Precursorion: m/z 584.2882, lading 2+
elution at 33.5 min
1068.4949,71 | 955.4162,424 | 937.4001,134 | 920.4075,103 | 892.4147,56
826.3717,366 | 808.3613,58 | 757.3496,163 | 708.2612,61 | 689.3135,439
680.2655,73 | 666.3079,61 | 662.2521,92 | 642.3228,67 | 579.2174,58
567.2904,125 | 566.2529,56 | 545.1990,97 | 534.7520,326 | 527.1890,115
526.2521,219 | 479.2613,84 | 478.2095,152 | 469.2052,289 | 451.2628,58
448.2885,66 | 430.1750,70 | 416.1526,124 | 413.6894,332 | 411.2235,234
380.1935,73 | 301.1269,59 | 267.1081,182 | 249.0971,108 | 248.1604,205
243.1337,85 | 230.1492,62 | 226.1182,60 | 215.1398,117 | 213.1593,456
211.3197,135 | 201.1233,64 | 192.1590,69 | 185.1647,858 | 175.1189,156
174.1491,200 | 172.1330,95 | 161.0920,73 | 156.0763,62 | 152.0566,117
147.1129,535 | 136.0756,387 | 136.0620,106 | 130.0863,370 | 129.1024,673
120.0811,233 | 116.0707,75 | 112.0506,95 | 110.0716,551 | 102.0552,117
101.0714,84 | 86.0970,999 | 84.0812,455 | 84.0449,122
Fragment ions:
- Imm-L/I, 86.10
- a2, 185.16
- y1-H2O, 129.10
- Imm-H, 110.07
- y1, 147.11
- b2, 213.16
- Imm-K-NH3, 84.08
- y5, 689.31
- y7, 955.42
- Imm-Y, 136.08
- y1-NH3, 130.09
- y6, 826.37
- y6²⁺, 413.69
- y8²⁺, 534.75
- y7-H2O²⁺, 469.21
- y3, 411.22
- y4, 526.25
- y2, 248.16
- internal-EH, 267.11
- b6, 757.35
- y7²⁺, 478.21
- y7-H2O, 937.40
- internal-HYN[Deamidated], 416.15
- Imm-E-H2O, 84.04
- internal-LE-CO, 215.14
- Imm-E, 102.06
- internal-EH-H2O, 249.10
- b7, 920.41
- internal-EHYN[Deamidated], 545.20
- internal-LE, 243.13
- b4, 479.26
- internal-LEH, 380.19
- y8, 1068.49
- b5, 642.32
- y2-H2O, 230.15
- internal-HY, 301.13
- y6-H2O, 808.36
- internal-HYN[Deamidated]Y, 579.22
- a4, 451.26
- a7, 892.41
Interpretation: VLEHYN[Deamidated]YTK [99%]
Mods: deamidation on N6
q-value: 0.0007
Order taken from the database: none

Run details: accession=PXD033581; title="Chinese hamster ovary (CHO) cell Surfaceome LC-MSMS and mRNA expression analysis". Origin (species): Cricetulus griseus. Sample conditions: strain: CHO cells; material: cells; extract: cell surface capture N-glycopeptides (biotin hydrazide, streptavidin, PNGaseF release). Peptides were produced with trypsin as the protease. Instrument | Q Exactive HF-X.